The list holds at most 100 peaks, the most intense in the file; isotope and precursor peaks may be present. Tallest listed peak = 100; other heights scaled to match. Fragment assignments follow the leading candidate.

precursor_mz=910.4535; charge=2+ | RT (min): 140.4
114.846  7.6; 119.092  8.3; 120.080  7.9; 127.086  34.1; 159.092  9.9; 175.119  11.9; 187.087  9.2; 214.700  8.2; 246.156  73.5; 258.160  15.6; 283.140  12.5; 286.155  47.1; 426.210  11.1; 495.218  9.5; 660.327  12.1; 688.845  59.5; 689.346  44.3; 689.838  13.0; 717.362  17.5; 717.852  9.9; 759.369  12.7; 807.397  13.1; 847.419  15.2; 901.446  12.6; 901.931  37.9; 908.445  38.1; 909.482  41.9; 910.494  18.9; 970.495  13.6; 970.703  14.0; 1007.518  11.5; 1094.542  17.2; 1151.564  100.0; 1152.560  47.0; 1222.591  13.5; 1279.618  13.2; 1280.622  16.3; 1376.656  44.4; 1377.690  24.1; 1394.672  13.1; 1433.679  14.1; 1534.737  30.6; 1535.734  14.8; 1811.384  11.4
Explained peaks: 175.119 y1 | 246.156 y2 | 660.327 y6 | 807.397 y7 | 908.445 y8 | 1007.518 y9 | 1094.542 y10 | 1151.564 y11 | 1222.591 y12 | 1279.618 y13 | 1376.656 y14 | 688.845 y14 2+ | 1433.679 y15 | 717.362 y15 2+ | 1534.737 y16 | 286.155 b2 | 759.369 y16-NH3 2+ | 426.210 b4-H2O | 258.160 a2 | 901.446 parent-H2O 2+ | 901.931 parent-NH3 2+ | 283.140 internal GPGA | 120.080 imm(F) | 159.092 imm(W) | 689.346 y14 2+ isotope | 1152.560 y11 isotope | 1280.622 y13 isotope | 1535.734 y16 isotope
Suggested sequence: VWTGPGAGSVTFGELDAR, 99%
Formula: C81H122N22O26
Theoretical neutral mass: 1818.8901 Da
Explained intensity: 75%
Protein's organism: Homo sapiens
Residues the ladder does not order: V1-W2, G13-D16

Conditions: Organism(s): Homo sapiens. Experimental condition: method: Q Exactive, LC-MS/MS. The spectra were recorded with HCD fragmentation.